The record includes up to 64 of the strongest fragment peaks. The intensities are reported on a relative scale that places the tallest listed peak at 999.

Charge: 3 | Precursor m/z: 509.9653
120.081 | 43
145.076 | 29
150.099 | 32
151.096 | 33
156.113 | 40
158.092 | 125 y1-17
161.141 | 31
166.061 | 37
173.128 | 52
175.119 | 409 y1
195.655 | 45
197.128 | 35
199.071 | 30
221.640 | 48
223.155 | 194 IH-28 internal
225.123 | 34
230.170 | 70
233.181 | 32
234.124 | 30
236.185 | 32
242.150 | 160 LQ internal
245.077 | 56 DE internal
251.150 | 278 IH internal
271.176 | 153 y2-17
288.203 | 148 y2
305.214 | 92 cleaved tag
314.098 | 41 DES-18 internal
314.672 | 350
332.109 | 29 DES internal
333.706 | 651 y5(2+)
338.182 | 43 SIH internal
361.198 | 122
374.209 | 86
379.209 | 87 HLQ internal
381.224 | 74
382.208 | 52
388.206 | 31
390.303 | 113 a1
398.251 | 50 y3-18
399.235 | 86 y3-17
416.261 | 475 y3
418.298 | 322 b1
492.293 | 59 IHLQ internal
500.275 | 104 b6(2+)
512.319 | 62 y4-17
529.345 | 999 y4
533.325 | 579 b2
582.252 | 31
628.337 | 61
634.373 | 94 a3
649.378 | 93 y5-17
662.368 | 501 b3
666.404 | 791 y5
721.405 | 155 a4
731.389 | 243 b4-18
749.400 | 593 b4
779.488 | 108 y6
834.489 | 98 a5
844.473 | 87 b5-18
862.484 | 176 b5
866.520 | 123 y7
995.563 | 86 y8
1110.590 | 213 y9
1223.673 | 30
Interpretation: (+304.21)-IDESIHLQLR
Posterior probability: 99%
PTMs: a TMTpro tag on the N-terminus | Intensity explained: 85% | Backbone bonds with an ion: 9 of 9 | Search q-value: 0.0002 | Protein match: Eukaryotic translation initiation factor 3 subunit L (Eif3l, A0A8I5ZLD0) | Protein positions: 439-448 | Neutral mass: 1526.874 Da | Order not shown by the fragments: none

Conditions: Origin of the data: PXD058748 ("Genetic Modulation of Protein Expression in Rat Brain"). Sample: Rattus norvegicus. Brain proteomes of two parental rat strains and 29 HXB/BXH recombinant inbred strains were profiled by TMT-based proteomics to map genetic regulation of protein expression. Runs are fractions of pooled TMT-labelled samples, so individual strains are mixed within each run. The sample: material: whole brain. Proteolysis: trypsin. Run on Orbitrap Fusion, fragmented with HCD.